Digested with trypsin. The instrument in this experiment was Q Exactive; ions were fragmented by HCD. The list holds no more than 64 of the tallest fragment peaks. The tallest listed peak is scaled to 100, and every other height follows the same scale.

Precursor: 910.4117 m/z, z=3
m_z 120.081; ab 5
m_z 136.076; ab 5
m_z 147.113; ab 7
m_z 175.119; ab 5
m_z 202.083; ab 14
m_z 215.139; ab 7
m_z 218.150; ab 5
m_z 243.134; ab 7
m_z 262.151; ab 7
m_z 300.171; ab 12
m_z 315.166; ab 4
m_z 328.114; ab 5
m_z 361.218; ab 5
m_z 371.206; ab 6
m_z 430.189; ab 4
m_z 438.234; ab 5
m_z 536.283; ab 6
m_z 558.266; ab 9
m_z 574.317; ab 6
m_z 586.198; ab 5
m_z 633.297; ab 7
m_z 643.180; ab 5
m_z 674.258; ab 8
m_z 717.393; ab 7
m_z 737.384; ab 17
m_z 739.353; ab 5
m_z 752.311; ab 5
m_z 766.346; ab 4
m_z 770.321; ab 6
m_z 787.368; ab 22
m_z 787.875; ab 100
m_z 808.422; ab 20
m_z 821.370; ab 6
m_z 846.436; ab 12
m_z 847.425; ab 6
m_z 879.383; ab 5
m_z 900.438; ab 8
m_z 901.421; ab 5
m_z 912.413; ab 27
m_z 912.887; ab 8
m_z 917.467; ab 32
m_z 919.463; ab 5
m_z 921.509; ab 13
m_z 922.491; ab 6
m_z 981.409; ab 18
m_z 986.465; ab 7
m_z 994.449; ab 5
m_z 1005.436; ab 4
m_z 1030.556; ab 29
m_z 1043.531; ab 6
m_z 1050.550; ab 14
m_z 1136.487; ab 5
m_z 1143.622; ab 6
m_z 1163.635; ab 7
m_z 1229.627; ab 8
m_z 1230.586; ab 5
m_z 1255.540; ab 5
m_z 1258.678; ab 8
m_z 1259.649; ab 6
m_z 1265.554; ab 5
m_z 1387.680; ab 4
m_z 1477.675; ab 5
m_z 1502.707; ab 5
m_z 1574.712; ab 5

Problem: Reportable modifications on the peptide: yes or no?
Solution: Yes. On the peptide: carbamidomethylation on C8.

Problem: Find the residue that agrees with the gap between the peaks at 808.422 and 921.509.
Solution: Gap of 113.087 observed, consistent with residue mass 113.084 for leucine or isoleucine (L/I).

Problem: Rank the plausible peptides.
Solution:
1) REEFASTC(cam)PDDEEIELAYEQVAK	confident

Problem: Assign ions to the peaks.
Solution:
120.081	imm F
136.076	imm Y
147.113	y1
218.150	y2
328.114	int PDD
574.317	y5
586.198	int PDDEE
633.297	b5
737.384	y6
808.422	y7
821.370	b7
921.509	y8
981.409	b8
1005.436	y17++
1050.550	y9
1163.635	y10

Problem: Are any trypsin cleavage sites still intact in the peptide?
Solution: Yes, 1; the enzyme did not cut after R1.

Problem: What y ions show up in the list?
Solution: y1, y2, y5, y6, y7, y8, y9, y10 and y17.

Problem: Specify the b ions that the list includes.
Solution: b5, b7 and b8.

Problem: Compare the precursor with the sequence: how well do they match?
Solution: Error in ppm: -1.5 (calculated m/z 910.4131).